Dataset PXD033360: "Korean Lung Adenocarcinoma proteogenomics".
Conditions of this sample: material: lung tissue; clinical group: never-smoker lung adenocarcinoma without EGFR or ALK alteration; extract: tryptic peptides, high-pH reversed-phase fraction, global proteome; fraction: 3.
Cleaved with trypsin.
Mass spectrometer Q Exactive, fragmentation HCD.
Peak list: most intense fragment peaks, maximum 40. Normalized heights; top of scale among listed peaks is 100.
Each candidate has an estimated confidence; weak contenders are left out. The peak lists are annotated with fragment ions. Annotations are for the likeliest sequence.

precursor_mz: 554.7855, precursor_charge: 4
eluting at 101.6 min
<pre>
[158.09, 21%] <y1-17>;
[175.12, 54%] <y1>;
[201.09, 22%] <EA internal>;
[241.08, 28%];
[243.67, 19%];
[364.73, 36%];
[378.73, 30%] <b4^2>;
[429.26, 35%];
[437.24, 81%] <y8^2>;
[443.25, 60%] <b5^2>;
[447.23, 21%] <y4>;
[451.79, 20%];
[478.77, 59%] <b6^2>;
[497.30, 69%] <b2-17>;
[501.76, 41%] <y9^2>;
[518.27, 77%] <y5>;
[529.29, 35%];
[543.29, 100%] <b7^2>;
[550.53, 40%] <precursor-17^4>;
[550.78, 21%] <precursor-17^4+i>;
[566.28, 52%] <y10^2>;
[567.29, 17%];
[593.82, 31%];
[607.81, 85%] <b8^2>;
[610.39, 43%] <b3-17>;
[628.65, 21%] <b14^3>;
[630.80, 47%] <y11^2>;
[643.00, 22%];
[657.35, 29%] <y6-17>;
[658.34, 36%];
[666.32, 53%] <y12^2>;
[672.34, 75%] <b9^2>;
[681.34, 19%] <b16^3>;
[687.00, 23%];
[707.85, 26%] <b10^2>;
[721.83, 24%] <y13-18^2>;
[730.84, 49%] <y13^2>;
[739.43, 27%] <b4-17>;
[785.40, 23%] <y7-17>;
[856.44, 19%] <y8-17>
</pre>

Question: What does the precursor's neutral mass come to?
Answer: In daltons, 2215.113, from (m/z − 1.00728) × 4.

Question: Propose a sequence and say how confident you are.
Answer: (tmt)-RQLEEAEEEAQRANASR
Conf.: confident, 99%

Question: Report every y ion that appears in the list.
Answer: y1, y4, y5, y8, y9, y10, y11, y12 and y13.

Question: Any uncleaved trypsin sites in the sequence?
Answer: The missed-cleavage count is 2, with no cut after R1 and R12.